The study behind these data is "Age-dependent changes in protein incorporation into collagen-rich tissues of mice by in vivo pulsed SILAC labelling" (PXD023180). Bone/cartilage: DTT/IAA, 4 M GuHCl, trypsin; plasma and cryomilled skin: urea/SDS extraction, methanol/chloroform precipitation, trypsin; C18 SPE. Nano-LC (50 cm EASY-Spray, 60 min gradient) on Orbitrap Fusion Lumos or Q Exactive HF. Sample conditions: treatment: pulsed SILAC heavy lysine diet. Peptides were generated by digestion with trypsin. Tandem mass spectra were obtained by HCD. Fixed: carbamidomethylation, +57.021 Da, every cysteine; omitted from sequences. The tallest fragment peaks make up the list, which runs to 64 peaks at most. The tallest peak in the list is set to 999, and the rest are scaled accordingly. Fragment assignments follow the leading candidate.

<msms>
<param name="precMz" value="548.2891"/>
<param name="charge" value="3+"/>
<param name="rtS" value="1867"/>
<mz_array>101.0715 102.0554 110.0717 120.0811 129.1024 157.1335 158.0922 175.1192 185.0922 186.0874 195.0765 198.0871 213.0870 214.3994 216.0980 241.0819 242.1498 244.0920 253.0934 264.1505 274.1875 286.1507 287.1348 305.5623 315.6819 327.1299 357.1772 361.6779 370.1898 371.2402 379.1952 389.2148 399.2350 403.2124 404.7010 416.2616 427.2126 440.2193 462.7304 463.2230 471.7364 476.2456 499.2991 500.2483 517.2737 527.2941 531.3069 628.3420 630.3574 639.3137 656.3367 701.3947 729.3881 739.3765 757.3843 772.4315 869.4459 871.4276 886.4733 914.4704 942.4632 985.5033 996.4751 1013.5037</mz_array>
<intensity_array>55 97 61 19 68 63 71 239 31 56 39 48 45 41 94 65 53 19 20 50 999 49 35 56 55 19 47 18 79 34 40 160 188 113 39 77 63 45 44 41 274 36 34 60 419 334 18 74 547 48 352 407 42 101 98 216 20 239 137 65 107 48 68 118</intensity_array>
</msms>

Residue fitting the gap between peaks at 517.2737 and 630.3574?
Between the peaks lies a gap of 113.0837, matching leucine or isoleucine (L/I), for which the residue mass is 113.0841.

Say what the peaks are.
175.12 [y1 +R], 274.19 [y2 +V], 389.21 [y3 +D], 517.27 [y4 +Q], 630.36 [y5 +L], 315.68 [y5^2], 701.39 [y6 +A], 772.43 [y7 +A], 886.47 [y8 +N], 286.15 [b2 +RE], 399.24 [b3 +L], 527.29 [b4 +Q], 264.15 [b4^2], 656.34 [b5 +E], 757.38 [b6 +T], 379.20 [b6^2], 871.43 [b7 +N], 942.46 [b8 +A], 471.74 [b8^2], 1013.50 [b9 +A], 158.09 [y1-NH3], 500.25 [y4-NH3], 869.45 [y8-NH3], 639.31 [b5-NH3], 739.38 [b6-H2O], 370.19 [b6-H2O^2], 427.21 [b7-H2O^2], 462.73 [b8-H2O^2], 463.22 [b8-NH3^2], 996.48 [b9-NH3], 371.24 [a3], 499.30 [a4], 628.34 [a5], 729.39 [a6], 914.47 [a8], 985.50 [a9], 186.09 [internal NA], 198.09 [internal TN-H2O], 216.10 [internal TN], 242.15 [internal LQ], 244.09 [internal QD], 287.13 [internal TNA], 357.18 [internal LQD], 101.07 [imm(Q)], 102.06 [imm(E)]

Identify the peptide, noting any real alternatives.
RELQETNAALQDVR
P(correct): 99%